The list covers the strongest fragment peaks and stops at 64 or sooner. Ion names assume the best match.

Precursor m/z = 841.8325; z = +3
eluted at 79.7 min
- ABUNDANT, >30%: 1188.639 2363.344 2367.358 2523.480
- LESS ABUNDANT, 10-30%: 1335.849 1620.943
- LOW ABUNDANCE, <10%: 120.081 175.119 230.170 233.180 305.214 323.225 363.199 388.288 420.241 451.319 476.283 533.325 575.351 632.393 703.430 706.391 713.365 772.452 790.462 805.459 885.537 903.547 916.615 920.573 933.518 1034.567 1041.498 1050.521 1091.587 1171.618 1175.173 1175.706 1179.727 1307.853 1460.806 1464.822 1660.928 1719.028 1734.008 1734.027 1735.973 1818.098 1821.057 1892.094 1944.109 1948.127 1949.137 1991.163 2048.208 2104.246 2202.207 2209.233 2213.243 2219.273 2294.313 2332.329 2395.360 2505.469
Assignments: 175.119 y1, 363.199 y3, 476.283 y4, 575.351 y5, 706.391 y6, 805.459 y7, 933.518 y8, 1034.567 y9, 1091.587 y10, 1188.639 y11, 1620.943 y12, 1734.027 y13, 1821.057 y14, 1892.094 y15, 1991.163 y16, 2104.246 y17, 420.241 b1, 533.325 b2, 632.393 b3, 703.430 b4, 790.462 b5, 903.547 b6, 1335.849 b7, 1719.028 b11, 1818.098 b12, 1949.137 b13, 2048.208 b14, 1171.618 y11-NH3, 772.452 b5-H2O, 885.537 b6-H2O, 2332.329 b17-NH3, 1307.853 a7, 2523.480 p, 305.214 intact tag
Best match: [+304.2071]-DLVASLK[+304.2071]PGTQVMVLSTR 99%
Modifications: a TMTpro tag on the N-terminus and a TMTpro tag on K7
Molecular formula: C99[13C]14H197N25[15N]4O32S
Error: +0.2 ppm
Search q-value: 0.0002
Measured neutral mass: 2522.476 Da

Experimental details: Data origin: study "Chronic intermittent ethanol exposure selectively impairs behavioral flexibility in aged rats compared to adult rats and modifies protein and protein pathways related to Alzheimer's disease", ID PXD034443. Biological source: Rattus norvegicus. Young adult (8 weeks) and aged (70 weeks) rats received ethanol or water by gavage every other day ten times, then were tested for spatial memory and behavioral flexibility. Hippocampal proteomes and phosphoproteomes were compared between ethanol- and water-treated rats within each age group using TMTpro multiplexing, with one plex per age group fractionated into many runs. Experimental condition: material: hippocampus; time: young adult (8 weeks old at start); tmt mix: ethanol gavage and water gavage rats; fraction: 21. Proteolysis: trypsin. The mass spectrometer used for acquisition was Q Exactive HF.